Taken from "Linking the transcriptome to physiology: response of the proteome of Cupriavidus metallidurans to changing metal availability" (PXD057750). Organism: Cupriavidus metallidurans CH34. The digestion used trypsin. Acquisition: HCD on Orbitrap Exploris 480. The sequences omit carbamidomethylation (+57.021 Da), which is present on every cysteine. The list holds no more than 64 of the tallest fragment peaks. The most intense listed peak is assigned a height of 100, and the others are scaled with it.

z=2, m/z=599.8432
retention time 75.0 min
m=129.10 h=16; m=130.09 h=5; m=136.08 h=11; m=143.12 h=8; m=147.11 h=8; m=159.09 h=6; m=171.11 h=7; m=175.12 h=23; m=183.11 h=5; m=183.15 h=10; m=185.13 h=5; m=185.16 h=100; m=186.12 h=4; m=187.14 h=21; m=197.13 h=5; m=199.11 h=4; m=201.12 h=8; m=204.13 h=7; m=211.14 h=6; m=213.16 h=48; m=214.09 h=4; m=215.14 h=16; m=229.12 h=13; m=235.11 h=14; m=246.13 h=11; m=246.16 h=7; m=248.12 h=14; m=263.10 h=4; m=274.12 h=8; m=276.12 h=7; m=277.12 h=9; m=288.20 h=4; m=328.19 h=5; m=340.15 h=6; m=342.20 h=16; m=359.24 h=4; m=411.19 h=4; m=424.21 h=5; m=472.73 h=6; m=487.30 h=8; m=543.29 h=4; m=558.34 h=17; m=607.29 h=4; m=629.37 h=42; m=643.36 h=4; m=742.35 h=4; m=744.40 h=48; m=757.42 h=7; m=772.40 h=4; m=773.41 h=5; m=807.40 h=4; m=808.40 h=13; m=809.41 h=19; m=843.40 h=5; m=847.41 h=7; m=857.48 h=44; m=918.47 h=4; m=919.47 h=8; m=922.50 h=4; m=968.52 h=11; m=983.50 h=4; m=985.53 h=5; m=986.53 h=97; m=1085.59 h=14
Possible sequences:
1. IVELDAAQLAR [0.99]
Chemical formula: C52H91N15O17 | Monoisotopic mass: 1197.6717 Da | Error: +0.1 ppm | Intensity explained: 60% | Cleavages seen: 10 of 10 | Source protein: Lipoprotein (metQ, Q1LDX5) | Protein's organism: Cupriavidus metallidurans | Residues the ladder does not order: none
Fragment annotation:
ion	m/z
y1	175.12
int LA	185.13
a2	185.16
int VE-CO	201.12
b2	213.16
int VE	229.12
y2	246.16
b3	342.20
y3	359.24
y4	487.30
y5	558.34
y6	629.37
y7	744.40
y8	857.48
y9-H2O	968.52
y9	986.53
y10	1085.59